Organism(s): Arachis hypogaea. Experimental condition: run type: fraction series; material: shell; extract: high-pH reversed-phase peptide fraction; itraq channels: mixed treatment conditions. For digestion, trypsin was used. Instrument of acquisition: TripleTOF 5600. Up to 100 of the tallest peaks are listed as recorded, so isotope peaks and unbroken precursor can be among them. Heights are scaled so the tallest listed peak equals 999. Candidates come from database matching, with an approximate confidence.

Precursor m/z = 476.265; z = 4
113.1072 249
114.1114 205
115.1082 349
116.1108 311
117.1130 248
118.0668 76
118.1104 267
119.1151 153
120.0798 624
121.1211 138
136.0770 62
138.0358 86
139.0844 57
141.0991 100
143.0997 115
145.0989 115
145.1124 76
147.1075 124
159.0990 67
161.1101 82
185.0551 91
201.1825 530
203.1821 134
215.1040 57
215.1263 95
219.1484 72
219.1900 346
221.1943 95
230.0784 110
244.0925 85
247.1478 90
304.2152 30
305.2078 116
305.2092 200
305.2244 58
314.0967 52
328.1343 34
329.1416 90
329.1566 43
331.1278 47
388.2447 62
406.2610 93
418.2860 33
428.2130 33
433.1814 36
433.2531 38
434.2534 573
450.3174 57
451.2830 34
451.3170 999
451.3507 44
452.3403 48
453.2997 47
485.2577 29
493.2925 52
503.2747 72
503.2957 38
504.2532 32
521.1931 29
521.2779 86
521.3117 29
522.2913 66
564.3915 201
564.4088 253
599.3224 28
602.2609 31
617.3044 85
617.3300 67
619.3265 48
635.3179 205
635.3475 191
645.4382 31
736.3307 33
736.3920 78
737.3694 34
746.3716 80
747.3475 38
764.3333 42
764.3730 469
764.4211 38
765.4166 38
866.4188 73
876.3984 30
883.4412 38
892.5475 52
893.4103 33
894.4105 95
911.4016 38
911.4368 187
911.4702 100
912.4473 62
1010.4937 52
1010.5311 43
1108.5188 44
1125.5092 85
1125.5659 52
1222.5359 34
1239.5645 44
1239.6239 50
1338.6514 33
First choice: (+304.21)-ESNEFVDNVLK(+304.21) (0.99)
Modifications: an iTRAQ 8-plex tag on the N-terminus and an iTRAQ 8-plex tag on K11
Chemical formula: C70[13C]14H136N20[15N]2O27
Share of listed intensity explained: 51%
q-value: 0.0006
Order not fixed by the main ion series: D7-N8
What each peak is: 451.3170 is y1+ +K(+304.21), 564.4088 is y2+ +L, 892.5475 is y5+ +DNV, 434.2534 is b1+ +(+304.21)-E, 521.2779 is b2+ +S, 635.3179 is b3+ +N, 764.3730 is b4+ +E, 911.4368 is b5+ +F, 1010.4937 is b6+ +V, 1239.5645 is b8+ +DN, 1338.6514 is b9+ +V, 503.2747 is b2-H2O+, 617.3300 is b3-H2O+, 746.3716 is b4-H2O+, 747.3475 is b4-NH3+, 893.4103 is b5-H2O+, 894.4105 is b5-NH3+, 1108.5188 is b7-NH3+, 1222.5359 is b8-NH3+, 406.2610 is a1+, 493.2925 is a2+, 883.4412 is a5+, 329.1416 is internal VDN, 428.2130 is internal VDNV, 305.2092 is whole tag, 113.1072 is tag reporter, 114.1114 is tag reporter, 115.1082 is tag reporter, 116.1108 is tag reporter, 117.1130 is tag reporter, 118.1104 is tag reporter, 119.1151 is tag reporter, 121.1211 is tag reporter, 912.4473 is b5+ 13C